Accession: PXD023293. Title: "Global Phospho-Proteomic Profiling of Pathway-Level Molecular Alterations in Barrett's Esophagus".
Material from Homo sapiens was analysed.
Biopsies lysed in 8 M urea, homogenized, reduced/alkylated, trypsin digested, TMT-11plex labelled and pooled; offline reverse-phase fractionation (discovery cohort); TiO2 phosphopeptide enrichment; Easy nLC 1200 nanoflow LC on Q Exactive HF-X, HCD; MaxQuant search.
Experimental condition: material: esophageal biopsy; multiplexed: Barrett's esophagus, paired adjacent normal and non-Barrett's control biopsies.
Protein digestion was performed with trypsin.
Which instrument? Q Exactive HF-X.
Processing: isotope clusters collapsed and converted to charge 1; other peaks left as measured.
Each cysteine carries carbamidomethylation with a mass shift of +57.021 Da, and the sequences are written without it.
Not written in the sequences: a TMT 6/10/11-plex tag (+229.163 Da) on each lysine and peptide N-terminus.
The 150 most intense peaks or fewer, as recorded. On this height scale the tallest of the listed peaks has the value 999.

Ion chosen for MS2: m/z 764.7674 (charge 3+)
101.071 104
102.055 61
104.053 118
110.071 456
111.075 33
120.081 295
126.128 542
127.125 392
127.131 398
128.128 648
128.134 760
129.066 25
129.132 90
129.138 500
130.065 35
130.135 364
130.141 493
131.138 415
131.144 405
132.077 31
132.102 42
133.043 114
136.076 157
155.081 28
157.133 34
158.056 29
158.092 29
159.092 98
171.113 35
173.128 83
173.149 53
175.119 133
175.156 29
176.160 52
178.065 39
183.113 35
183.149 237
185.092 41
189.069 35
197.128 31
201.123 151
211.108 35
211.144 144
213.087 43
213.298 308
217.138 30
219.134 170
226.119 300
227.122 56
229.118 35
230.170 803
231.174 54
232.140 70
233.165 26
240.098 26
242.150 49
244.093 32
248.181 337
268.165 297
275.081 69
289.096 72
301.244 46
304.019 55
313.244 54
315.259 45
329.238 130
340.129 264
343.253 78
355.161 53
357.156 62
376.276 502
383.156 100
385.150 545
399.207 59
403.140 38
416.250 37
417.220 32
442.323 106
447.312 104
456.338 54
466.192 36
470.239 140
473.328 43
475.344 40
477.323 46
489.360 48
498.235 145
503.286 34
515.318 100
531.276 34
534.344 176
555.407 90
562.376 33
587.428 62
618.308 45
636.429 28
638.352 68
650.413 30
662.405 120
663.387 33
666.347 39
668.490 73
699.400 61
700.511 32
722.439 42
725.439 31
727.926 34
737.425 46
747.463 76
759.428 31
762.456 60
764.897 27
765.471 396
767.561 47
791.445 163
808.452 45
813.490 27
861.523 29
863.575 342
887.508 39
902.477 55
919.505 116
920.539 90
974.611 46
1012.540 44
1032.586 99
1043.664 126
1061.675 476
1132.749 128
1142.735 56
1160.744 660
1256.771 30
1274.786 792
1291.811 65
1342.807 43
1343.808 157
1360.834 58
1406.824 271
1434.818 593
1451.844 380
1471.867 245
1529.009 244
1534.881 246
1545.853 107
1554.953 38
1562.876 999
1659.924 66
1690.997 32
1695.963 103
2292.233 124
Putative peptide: KIYPTVNCQPLGMISL, firm, 99%
Elemental formula: C98[13C]8H176N22[15N]2O27S2 | Mass error: +0.7 ppm | Intensity explained: 54% | Backbone bonds with an ion: 11 of 15 | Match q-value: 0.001 | Protein match: Kininogen-1 (KNG1, P01042) | Taxon: Homo sapiens | Neutral mass: 2291.280 Da | Peptide ends: one end was not made by the enzyme
Assignments: 132.102: y1, 219.134: y2, 587.428: b1, 700.511: b2, 863.575: b3, 1061.675: b5, 1160.744: b6, 1274.786: b7, 1434.818: b8, 1562.876: b9, 1659.924: b10, 201.123: y2-H2O, 1043.664: b5-H2O, 1142.735: b6-H2O, 1256.771: b7-H2O, 1545.853: b9-NH3, 1132.749: a6, 1406.824: a8, 1534.881: a9, 268.165: int PLG, 399.207: int PLGM, 403.140: int NCQ, 101.071: imm(Q), 104.053: imm(M), 133.043: imm(C(cam)), 136.076: imm(Y), 230.170: cleaved tag, 126.128: reporter ion, 127.125: reporter ion, 127.131: reporter ion, 128.128: reporter ion, 128.134: reporter ion, 129.132: reporter ion, 129.138: reporter ion, 130.135: reporter ion, 130.141: reporter ion, 131.138: reporter ion, 131.144: reporter ion, 231.174: cleaved tag iso1